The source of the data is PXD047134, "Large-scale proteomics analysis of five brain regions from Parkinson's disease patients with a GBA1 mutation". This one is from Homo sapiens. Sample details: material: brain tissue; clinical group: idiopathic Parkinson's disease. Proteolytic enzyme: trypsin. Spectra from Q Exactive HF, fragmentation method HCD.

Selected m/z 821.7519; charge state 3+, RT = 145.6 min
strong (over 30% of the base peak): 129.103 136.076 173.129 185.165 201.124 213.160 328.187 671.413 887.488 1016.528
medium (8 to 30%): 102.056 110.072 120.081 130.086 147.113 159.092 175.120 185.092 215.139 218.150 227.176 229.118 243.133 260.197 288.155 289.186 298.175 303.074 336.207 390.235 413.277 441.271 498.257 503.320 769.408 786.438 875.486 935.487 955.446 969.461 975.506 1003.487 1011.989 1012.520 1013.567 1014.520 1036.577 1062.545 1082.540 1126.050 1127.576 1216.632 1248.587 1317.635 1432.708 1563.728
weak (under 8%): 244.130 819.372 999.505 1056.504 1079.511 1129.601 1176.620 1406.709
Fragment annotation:
- 147.113: y1 +K
- 218.150: y2 +A
- 289.186: y3 +A
- 390.235: y4 +T
- 503.320: y5 +I
- 671.413: y7 +PA
- 336.207: y7^2
- 786.438: y8 +D
- 887.488: y9 +T
- 1016.528: y10 +E
- 1129.601: y11 +L
- 1216.632: y12 +S
- 1432.708: y14 +SE
- 955.446: y18^2
- 1011.989: y19^2 +I
- 1126.050: y21^2 +DI
- 213.160: b2 +LV
- 328.187: b3 +D
- 441.271: b4 +I
- 129.103: y1-H2O
- 130.086: y1-NH3
- 201.124: y2-NH3
- 769.408: y8-NH3
- 999.505: y10-NH3
- 1003.487: y19-NH3^2
- 1079.511: b20-NH3^2
- 185.165: a2
- 413.277: a4
- 215.139: int(IT)
- 227.176: int(II)
- 229.118: int(DI)
- 243.133: int(LE)
- 244.130: int(DK)
- 102.056: E immonium
Potential peptides: {"LVDIICDKMSESLETDPAITAAK": "firm"}
Calculated monoisotopic mass: 2462.2284 Da; Precursor mass error: +2.2 ppm; Backbone bonds with an ion: 16 of 22; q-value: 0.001; Source protein: Ras-related protein Rab-3C (RAB3C, Q96E17); Position in protein: 187-209; Species: Homo sapiens